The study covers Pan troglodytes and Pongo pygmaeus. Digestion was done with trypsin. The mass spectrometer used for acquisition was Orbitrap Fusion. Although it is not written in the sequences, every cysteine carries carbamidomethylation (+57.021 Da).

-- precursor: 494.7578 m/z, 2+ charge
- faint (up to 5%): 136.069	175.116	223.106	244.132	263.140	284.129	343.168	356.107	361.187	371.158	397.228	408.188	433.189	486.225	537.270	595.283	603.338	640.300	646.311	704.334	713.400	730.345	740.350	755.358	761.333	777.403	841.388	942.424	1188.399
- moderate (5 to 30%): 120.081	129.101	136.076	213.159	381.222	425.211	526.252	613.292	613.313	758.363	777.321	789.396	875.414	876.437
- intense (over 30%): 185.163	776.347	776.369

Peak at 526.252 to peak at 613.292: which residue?
The peaks are 87.040 apart, matching serine (S) with residue mass 87.032.

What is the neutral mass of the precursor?
Neutral mass = 2 × (m/z − 1.00728) = 987.501 Da.

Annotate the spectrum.
y1 +R 175.116; y3 +YS 425.211; y4 +T 526.252; y5 +S 613.292; y6 +Y 776.347; y7 +V 875.414; b2 +IV 213.159; y3-17 408.188; y5-18 595.283; a2 185.163; immonium Y 136.076

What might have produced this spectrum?
IVYSTYSR
ID confidence: almost certain, 99%

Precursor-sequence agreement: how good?
The computed m/z is 494.7585; the error is therefore -1.5 ppm.

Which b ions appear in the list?
b2.

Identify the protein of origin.
Dpy-19-like 2 (DPY19L2, H2Q6D7, Pan troglodytes), residues 672 to 679; the same sequence is also encoded elsewhere (other genes: 4).